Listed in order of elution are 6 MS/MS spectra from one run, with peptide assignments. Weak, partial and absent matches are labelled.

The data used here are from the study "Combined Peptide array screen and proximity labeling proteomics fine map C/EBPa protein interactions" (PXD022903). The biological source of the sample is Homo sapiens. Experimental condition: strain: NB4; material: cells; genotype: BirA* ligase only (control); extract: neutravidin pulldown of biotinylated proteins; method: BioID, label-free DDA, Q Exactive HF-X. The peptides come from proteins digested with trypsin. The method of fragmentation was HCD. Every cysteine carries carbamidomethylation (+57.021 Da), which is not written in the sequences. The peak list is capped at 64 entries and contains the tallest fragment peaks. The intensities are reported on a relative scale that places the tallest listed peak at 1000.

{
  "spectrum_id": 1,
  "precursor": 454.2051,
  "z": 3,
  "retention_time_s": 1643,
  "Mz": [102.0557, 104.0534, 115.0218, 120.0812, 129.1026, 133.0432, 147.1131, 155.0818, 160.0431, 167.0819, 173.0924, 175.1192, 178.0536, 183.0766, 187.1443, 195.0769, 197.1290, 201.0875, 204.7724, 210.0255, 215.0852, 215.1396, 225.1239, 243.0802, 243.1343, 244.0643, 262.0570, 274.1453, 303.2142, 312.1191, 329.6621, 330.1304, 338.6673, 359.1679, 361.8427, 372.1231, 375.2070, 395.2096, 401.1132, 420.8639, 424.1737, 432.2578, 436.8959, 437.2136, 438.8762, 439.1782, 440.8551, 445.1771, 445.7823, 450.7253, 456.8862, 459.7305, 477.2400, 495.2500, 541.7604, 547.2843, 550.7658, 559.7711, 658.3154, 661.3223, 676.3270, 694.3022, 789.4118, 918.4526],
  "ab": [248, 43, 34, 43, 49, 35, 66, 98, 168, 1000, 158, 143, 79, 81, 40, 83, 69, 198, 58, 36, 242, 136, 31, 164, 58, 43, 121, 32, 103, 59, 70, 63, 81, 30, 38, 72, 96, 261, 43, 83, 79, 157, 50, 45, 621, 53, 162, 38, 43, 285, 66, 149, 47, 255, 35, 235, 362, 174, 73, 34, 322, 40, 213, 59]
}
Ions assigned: y1 = 147.11 | y2 = 303.21 | y3 = 432.26 | y4 = 547.28 | y4 2+ = 274.15 | y5 = 676.33 | y5 2+ = 338.67 | y6 = 789.41 | y6 2+ = 395.21 | y7 = 918.45 | y7 2+ = 459.73 | y8 2+ = 495.25 | y9 2+ = 550.77 | b3 = 372.12 | y1-H2O = 129.10 | y5-H2O = 658.32 | y5-H2O 2+ = 329.66 | y7-H2O 2+ = 450.73 | y9-H2O 2+ = 541.76 | b2-H2O = 243.08 | a1 = 102.06 | int. E[Dehydrated]A-CO = 155.08 | int. AE-CO = 173.09 | int. E[Dehydrated]A = 183.08 | int. AE = 201.09 | int. EL-CO = 215.14 | int. EL-H2O = 225.12 | int. EL = 243.13 | int. E[Dehydrated]AE = 312.12 | imm M = 104.05
Candidate: EME[Dehydrated]AELEDERK 0.75 / E[Dehydrated]MEAELEDERK 0.15
Same sequence; the site is what is uncertain.
Protein: Myosin-9 (MYH9, P35579)
Position in protein: 1593-1603
Protein's organism: Homo sapiens

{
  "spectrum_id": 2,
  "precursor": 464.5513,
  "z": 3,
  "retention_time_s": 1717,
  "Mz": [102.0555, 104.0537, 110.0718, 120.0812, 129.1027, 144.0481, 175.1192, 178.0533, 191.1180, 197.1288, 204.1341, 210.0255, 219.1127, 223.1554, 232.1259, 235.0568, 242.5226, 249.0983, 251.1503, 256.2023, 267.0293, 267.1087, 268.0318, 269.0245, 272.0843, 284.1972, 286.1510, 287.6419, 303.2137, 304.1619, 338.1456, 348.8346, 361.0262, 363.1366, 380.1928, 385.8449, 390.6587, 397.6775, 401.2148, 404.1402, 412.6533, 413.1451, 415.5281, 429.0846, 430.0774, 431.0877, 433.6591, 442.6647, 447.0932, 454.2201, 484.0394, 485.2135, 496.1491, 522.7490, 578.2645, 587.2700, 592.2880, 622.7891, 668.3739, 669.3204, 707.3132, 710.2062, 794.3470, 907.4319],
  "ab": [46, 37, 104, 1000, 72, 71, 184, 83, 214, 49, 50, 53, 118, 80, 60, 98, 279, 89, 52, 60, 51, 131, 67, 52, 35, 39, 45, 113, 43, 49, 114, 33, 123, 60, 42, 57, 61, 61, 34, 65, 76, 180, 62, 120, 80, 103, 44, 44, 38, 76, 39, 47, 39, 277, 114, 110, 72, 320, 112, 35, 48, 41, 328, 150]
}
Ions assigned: y1 = 175.12 | y2 = 303.21 | y3 2+ = 232.13 | y4 = 592.29 | y5 = 707.31 | y6 = 794.35 | y6 2+ = 397.68 | y7 = 907.43 | y7 2+ = 454.22 | y8 2+ = 522.75 | y8 3+ = 348.83 | y9 2+ = 587.27 | y10 2+ = 622.79 | y10 3+ = 415.53 | b2 = 219.11 | b4 = 485.21 | y4-H2O 2+ = 287.64 | y9-H2O 2+ = 578.26 | a2 = 191.12 | int. HI-CO = 223.16 | int. EH-H2O = 249.10 | int. HI = 251.15 | int. EH = 267.11 | int. AEH = 338.15 | int. EHI = 380.19 | imm E = 102.06 | imm H = 110.07 | imm F = 120.08
Candidate: FAEHISDECKR 0.99
Chemical formula: C58H90N18O20S
Precursor mass error: +1.5 ppm
Cleavages seen: 10 of 10
Protein: Large ribosomal subunit protein uL3 (RPL3, P39023)
Position in protein: 106-116
Protein's organism: Homo sapiens
Cleavage: one end was not made by the enzyme

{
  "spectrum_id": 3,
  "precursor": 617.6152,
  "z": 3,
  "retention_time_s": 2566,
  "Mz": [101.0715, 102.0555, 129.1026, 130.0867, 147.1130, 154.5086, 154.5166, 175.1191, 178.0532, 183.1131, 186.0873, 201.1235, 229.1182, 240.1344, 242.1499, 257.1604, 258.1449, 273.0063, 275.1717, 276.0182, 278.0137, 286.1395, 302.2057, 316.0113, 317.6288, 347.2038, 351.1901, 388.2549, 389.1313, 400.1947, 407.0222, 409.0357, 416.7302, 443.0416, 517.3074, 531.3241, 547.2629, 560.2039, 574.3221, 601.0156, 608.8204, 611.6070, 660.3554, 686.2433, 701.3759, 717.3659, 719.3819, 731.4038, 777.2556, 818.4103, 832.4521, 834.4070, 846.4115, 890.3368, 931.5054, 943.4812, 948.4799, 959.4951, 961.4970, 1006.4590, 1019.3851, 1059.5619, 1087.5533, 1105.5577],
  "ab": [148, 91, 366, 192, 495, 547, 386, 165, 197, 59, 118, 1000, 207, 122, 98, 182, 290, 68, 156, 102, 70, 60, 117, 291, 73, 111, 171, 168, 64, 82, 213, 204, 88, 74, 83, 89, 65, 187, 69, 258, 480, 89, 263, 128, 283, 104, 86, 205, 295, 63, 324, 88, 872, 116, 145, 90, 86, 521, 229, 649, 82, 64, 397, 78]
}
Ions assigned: y1 = 175.12 | y4 = 531.32 | y6 = 731.40 | y7 = 832.45 | y7 2+ = 416.73 | y8 = 961.50 | b5 = 560.20 | b7 = 777.26 | b8 = 890.34 | b9 = 1019.39 | y4-H2O 2+ = 257.16 | y8-H2O = 943.48 | precursor-H2O 3+ = 611.61 | imm E = 102.06
Candidate: M[Oxidation]ED[Dehydrated]SVGCLETAEEVKR 0.35 / M[Oxidation]E[Dehydrated]DSVGCLETAEEVKR 0.25 / M[Oxidation]EDS[Dehydrated]VGCLETAEEVKR 0.25
Same sequence; the site is what is uncertain.
Protein: Myosin-9 (MYH9, P35579)
Position in protein: 1373-1388
Protein's organism: Homo sapiens

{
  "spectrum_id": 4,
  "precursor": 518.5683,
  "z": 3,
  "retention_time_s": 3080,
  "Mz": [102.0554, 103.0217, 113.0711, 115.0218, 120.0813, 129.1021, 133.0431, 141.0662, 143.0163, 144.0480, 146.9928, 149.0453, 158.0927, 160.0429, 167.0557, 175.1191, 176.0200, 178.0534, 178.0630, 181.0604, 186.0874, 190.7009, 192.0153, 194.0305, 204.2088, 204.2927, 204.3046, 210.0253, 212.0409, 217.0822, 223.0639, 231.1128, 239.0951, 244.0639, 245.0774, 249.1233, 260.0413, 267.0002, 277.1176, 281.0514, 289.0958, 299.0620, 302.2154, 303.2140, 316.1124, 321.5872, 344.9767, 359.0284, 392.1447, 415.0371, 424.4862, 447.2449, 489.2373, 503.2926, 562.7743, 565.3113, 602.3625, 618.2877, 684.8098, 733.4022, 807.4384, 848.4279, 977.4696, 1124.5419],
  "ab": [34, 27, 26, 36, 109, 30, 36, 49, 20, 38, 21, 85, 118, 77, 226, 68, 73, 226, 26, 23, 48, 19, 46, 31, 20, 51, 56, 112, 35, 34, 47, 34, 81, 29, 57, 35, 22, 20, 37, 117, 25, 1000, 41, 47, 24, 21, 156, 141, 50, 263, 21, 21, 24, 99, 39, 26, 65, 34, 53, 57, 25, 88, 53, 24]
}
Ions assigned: y1 = 175.12 | y2 = 303.21 | y4 = 503.29 | y5 = 602.36 | y6 = 733.40 | y7 = 848.43 | y8 = 977.47 | y8 2+ = 489.24 | y9 = 1124.54 | y9 2+ = 562.77 | y11 2+ = 684.81 | b2 = 186.09 | y10-H2O 2+ = 618.29 | a2 = 158.09 | imm E = 102.06 | imm F = 120.08
Candidate: NADEFEDMVAEKR 0.99
Chemical formula: C64H100N18O25S
Precursor mass error: +0.2 ppm
Cleavages seen: 9 of 12
Protein: Large ribosomal subunit protein uL16 (RPL10, P27635)
Position in protein: 177-189
Protein's organism: Homo sapiens
Cleavage: one end was not made by the enzyme

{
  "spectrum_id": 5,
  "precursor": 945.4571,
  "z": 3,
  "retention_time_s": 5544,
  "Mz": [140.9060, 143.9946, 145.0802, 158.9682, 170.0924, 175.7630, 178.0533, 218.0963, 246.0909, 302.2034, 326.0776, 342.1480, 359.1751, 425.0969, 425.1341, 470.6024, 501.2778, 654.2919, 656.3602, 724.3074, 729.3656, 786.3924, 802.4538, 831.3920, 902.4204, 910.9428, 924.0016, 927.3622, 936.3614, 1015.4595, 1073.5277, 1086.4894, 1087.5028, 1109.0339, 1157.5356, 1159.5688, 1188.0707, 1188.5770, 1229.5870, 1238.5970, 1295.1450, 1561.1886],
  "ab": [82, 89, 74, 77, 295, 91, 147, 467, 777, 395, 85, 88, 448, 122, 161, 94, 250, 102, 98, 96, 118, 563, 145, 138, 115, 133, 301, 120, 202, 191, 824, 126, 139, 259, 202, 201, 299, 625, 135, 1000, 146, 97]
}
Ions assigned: y4 = 501.28 | y6 = 729.37 | y9 = 1015.46 | y10 = 1086.49 | y11 = 1157.54 | y20 2+ = 1073.53 | y21 2+ = 1109.03 | y22 2+ = 1159.57 | y23 2+ = 1188.07 | y24 2+ = 1238.60 | y25 2+ = 1295.15 | b2 = 246.09 | b3 = 359.18 | b8 = 786.39 | y24-H2O 2+ = 1229.59 | b3-NH3 = 342.15 | a2 = 218.10 | y23 2+ iso1 = 1188.58
Candidate: NMITGTAPLDGCILVVAANDGPMPQTR, carrying a sodium ion in place of a proton (+21.982 Da) at an undetermined site 0.40

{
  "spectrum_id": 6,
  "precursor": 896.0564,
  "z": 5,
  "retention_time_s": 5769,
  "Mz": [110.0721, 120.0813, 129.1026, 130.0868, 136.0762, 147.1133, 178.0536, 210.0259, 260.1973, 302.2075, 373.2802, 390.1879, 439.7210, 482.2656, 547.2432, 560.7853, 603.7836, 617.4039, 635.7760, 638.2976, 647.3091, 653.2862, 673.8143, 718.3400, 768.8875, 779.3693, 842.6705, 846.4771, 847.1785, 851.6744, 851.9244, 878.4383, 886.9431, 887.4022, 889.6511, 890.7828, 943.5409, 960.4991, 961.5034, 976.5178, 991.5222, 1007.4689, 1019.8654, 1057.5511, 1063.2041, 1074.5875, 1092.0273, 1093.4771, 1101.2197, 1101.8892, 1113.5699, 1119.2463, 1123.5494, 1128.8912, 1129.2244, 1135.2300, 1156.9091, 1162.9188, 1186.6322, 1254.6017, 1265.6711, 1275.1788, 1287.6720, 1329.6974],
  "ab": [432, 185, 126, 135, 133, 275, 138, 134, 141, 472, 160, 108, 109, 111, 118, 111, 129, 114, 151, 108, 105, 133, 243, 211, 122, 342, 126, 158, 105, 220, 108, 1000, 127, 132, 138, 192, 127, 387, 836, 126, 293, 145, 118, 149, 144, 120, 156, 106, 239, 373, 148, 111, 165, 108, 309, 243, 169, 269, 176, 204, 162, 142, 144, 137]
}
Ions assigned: y1 = 147.11 | y2 = 260.20 | y3 = 373.28 | y5 = 617.40 | y7 = 846.48 | y8 = 961.50 | y9 = 1074.59 | b7 = 779.37 | b7 2+ = 390.19 | b8 = 878.44 | b8 2+ = 439.72 | b9 = 991.52 | b10 2+ = 560.79 | b29 3+ = 1063.20 | b30 3+ = 1101.22 | y1-H2O = 129.10 | y1-NH3 = 130.09 | b6-NH3 = 647.31 | imm H = 110.07 | imm F = 120.08
Candidate: LGEHNIDVLEGNEQFINAAKIITHPNFN[Deamidated]GNTLDNDIMLIK 0.40 / LGEHNIDVLEGN[Deamidated]EQFINAAKIITHPNFNGNTLDNDIMLIK 0.10 / LGEHNIDVLEGNEQFIN[Deamidated]AAKIITHPNFNGNTLDNDIMLIK 0.10 / LGEHNIDVLEGNEQFINAAKIITHPN[Deamidated]FNGNTLDNDIMLIK 0.10
Same sequence; the site is what is uncertain.